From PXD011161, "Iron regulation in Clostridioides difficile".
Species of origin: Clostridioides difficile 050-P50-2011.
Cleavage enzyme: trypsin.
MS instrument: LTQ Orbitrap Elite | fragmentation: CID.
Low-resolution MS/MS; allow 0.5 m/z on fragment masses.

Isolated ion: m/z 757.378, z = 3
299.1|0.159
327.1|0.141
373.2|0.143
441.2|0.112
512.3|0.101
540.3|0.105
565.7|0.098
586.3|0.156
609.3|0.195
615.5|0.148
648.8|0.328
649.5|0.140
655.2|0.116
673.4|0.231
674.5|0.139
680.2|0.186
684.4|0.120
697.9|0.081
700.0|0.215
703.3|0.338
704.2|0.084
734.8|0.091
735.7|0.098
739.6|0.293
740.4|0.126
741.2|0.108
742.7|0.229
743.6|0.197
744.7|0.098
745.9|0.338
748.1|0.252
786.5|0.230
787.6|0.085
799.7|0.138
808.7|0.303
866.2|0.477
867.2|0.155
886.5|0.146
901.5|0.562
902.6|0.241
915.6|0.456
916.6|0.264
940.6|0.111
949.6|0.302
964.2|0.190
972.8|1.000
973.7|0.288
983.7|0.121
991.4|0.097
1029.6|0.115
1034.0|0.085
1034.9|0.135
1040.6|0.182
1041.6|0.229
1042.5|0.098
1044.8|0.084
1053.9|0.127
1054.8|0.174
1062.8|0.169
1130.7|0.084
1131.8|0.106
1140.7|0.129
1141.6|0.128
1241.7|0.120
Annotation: 373.2 -> y3, 586.3 -> y5, 673.4 -> y6, 786.5 -> y7, 901.5 -> y8, 1029.6 -> y9, 1130.7 -> y10, 565.7 -> y10^2, 615.5 -> y11^2, 680.2 -> y12^2, 808.7 -> y14^2, 866.2 -> y15^2, 915.6 -> y16^2, 972.8 -> y17^2, 648.8 -> y17^3, 703.3 -> y18^3, 327.1 -> b2, 441.2 -> b3, 540.3 -> b4, 655.2 -> b5, 1041.6 -> b8, 1140.7 -> b9, 1241.7 -> b10, 949.6 -> b16^2, 1062.8 -> b18^2, 940.6 -> b16-H2O^2, 799.7 -> b13^2 or y14-H2O^2, 787.6 -> y7 13C, 902.6 -> y8 13C, 1042.5 -> b8 13C
Possible identities: {"YYNVDKEEVTKDLSVNPEK": "99%"}
Share of listed intensity explained: 57%
Backbone bonds with an ion: 15 of 18